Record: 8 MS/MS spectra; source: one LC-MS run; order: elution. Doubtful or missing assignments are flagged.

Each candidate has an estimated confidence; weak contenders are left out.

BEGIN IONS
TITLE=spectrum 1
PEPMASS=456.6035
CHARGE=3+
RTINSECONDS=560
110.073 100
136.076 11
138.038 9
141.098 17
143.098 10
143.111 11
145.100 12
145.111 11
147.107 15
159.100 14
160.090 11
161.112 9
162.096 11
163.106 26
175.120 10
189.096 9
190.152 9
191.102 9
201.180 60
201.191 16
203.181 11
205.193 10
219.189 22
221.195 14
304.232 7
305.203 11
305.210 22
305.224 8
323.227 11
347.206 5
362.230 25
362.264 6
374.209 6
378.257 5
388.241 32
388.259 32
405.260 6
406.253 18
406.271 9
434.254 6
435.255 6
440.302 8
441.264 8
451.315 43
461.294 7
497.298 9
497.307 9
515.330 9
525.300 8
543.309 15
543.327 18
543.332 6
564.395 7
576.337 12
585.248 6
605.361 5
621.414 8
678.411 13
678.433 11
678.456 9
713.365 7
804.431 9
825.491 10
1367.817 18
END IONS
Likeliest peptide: [+304.2054]-THFGGLK[+304.2054]
Chance of being right: 90%
Alternative assignments: none found
Monoisotopic mass: 1366.8182 Da | Backbone bonds with an ion: 6 of 6 | Order taken from the database: none
Interpreted peaks:
110.073,immonium H
451.315,y1
305.210,intact tag
406.253,b1
543.327,b2
1367.817,precursor
678.456,y4
804.431,b5
515.330,a2
525.300,b2-H2O
621.414,y3
564.395,y2
374.209,b4²⁺

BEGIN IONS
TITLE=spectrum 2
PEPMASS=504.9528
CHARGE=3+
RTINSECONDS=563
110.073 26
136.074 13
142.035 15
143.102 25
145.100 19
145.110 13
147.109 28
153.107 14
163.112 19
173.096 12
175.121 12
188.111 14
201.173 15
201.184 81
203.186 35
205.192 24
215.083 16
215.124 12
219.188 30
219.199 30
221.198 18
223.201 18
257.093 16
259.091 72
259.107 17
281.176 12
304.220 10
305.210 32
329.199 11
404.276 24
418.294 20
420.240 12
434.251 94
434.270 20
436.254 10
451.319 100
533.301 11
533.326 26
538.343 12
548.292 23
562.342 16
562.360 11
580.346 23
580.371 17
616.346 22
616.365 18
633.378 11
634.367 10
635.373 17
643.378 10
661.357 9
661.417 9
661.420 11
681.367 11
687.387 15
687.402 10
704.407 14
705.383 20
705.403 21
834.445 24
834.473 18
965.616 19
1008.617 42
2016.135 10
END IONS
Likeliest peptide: [+304.2054]-EVTAEVEK[+304.2054]
Chance of being right: 98%
Alternative assignments: none found
Monoisotopic mass: 1511.8656 Da | Backbone bonds with an ion: 6 of 7 | Order taken from the database: V6-E7
Interpreted peaks:
451.319,y1
434.251,b1
305.210,intact tag
533.326,b2
834.445,b5
705.403,b4
616.365,b3-H2O
562.342,y2-H2O
661.420,y3-H2O
687.402,b4-H2O
634.367,b3

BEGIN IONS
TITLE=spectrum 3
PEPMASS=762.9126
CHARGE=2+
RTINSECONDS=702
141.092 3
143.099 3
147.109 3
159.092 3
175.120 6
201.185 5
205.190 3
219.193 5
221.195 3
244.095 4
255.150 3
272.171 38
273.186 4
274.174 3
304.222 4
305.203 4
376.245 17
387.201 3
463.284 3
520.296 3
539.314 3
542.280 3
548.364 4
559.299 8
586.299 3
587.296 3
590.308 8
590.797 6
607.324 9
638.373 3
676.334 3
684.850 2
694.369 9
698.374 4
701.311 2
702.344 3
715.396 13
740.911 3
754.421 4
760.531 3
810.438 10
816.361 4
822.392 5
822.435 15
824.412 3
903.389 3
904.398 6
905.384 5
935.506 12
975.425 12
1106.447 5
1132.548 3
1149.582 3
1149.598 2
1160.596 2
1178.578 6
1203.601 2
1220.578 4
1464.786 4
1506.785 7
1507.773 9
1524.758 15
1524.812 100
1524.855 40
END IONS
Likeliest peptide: [+304.2054]-AYVGDRPTWR
Chance of being right: 80%
Alternative assignments: none found
Interpreted peaks:
376.245,b1
715.396,y5
810.438,b5
559.299,y4
175.120,y1
698.374,y5-NH3
542.280,y4-NH3
1149.582,y9
539.314,b2
638.373,b3
159.092,immonium W
1132.548,y9-NH3

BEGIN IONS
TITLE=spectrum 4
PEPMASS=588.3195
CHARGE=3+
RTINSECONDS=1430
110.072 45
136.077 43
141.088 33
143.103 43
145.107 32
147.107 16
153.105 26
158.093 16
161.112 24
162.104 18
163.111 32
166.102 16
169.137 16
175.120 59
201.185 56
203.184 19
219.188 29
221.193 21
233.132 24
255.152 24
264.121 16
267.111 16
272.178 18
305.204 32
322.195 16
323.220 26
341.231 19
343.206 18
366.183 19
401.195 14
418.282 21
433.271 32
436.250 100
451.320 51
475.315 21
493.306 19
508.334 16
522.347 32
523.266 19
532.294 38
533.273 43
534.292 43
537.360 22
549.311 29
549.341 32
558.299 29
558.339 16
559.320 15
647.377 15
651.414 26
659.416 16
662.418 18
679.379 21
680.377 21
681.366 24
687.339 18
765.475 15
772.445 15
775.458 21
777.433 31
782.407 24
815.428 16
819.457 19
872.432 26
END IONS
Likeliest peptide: [+304.2054]-MLLDNGQEHVFR
Chance of being right: 50%
Alternative assignments: none found
Interpreted peaks:
436.250,b1
175.120,y1
110.072,immonium H
549.341,b2
777.433,b4
872.432,y7
662.418,b3
158.093,y1-NH3
815.428,y6

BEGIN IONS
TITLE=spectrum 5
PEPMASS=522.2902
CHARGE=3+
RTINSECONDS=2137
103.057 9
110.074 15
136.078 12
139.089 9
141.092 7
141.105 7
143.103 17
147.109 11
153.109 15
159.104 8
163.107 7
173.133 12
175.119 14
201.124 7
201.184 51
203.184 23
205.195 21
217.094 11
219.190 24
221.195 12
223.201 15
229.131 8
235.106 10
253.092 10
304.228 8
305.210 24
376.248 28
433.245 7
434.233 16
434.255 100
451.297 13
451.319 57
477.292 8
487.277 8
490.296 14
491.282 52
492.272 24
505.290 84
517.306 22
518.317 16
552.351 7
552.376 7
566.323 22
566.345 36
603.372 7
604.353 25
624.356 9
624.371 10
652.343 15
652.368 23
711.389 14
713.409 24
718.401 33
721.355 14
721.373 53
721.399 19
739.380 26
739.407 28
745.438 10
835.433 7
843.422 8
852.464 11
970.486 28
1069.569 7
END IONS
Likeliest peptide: [+304.2054]-EAFSLFDK[+304.2054]
Chance of being right: 95%
Alternative assignments: none found
Monoisotopic mass: 1563.8758 Da | Backbone bonds with an ion: 7 of 7 | Order taken from the database: none
Interpreted peaks:
434.255,b1
505.290,b2
451.319,y1
721.373,b4-H2O
566.345,y2
739.380,b4
305.210,intact tag
713.409,y3
652.368,b3
566.323,y7²⁺
852.464,b5
624.371,a3
487.277,b2-H2O
477.292,a2

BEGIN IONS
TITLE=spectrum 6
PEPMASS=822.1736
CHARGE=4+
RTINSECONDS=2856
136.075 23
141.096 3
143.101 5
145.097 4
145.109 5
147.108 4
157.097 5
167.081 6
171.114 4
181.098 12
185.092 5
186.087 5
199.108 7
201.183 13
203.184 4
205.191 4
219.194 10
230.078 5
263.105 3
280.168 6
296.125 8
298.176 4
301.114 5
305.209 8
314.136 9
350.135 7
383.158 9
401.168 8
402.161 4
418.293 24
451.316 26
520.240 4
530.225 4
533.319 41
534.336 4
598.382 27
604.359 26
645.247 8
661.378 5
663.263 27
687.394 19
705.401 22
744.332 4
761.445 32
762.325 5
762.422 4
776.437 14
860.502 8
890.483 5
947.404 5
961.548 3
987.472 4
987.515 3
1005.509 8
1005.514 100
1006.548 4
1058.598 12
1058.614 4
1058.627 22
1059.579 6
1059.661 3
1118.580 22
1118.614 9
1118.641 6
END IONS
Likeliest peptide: none found

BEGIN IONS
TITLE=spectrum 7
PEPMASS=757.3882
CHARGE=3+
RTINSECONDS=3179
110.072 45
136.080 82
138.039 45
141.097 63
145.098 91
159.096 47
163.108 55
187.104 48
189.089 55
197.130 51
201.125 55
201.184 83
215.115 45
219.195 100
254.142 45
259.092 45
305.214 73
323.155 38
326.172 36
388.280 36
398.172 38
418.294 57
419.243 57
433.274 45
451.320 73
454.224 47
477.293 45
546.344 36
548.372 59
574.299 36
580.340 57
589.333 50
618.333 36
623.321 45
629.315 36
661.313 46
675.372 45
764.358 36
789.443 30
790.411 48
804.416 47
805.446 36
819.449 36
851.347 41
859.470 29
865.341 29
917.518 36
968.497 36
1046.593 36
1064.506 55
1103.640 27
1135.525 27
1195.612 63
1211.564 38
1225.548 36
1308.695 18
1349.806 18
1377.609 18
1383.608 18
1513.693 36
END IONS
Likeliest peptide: unassigned

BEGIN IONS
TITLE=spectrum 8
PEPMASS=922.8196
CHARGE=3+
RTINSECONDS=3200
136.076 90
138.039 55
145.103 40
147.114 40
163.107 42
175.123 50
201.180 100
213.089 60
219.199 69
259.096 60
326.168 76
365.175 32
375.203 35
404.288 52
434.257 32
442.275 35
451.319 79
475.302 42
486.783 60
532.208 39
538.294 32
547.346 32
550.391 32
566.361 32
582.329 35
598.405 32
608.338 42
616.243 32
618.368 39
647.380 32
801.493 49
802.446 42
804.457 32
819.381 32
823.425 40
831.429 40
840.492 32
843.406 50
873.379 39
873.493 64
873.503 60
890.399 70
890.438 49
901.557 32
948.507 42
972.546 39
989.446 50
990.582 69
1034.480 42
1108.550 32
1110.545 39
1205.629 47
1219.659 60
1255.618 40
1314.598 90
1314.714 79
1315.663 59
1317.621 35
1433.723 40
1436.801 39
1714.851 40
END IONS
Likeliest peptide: no reliable match

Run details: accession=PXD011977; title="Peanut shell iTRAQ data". The sample was obtained from Arachis hypogaea. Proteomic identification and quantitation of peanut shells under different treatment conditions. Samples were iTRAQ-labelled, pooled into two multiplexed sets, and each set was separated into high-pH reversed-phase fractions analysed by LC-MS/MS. Recorded for this sample: run type: fraction series; material: shell; extract: high-pH reversed-phase peptide fraction; itraq channels: mixed treatment conditions. For digestion, trypsin was used. Instrument: TripleTOF 5600.